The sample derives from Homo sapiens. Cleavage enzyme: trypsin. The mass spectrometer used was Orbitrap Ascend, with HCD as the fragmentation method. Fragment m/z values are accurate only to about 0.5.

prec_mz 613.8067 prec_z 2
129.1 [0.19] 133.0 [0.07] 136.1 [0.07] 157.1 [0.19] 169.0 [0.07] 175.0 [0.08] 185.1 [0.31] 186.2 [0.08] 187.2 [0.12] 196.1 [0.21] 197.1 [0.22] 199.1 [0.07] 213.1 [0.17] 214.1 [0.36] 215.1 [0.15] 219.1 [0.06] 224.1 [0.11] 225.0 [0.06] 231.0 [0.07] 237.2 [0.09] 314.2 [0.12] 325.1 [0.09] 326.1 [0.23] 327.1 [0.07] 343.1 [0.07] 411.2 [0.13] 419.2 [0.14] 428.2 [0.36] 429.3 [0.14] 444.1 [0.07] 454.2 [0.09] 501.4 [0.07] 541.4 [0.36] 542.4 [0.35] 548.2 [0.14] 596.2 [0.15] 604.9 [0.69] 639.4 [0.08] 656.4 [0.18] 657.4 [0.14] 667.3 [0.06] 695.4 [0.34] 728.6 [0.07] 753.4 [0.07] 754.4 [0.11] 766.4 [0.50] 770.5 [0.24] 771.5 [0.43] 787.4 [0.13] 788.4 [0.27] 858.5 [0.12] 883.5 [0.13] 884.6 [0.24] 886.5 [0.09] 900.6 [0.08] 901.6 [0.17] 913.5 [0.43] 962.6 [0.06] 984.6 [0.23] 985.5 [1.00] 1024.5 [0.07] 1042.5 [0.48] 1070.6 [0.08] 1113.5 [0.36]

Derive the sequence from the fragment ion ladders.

The uncharged mass of the precursor at m/z 613.8067 (2+) is 1225.599 Da.

Beginning at water plus a proton (19.018), read the y ions from the C-terminus:
y? 419.2: +400.2 = a gap, left open
y? 548.2: +129.0 = E
y? 695.4: +147.2 = F
y? 766.4: +71.0 = A
y? 913.5: +147.1 = F
y? 1042.5: +129.0 = E
y? 1113.5: +71.0 = A
Interval from the last y ion to the full peptide (MH+): 113.1 = L/I

Reading, N- to C-terminus: LAEFAFE[400.2] (unresolved stretches are given as masses). L is written for L/I.

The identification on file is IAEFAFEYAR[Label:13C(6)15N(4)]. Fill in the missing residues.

400.2 = YAR[Label:13C(6)15N(4)] (calculated 400.210)
The peptide's calculated mass is 1225.601 Da.

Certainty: 0.99
What each peak is:
136.1: immonium Y
157.1: a2+
185.1: y1+ or b2+
314.2: b3+
419.2: y3+
548.2: y4+
604.9: p-H2O++
695.4: y5+
766.4: y6+
913.5: y7+
1042.5: y8+
1113.5: y9+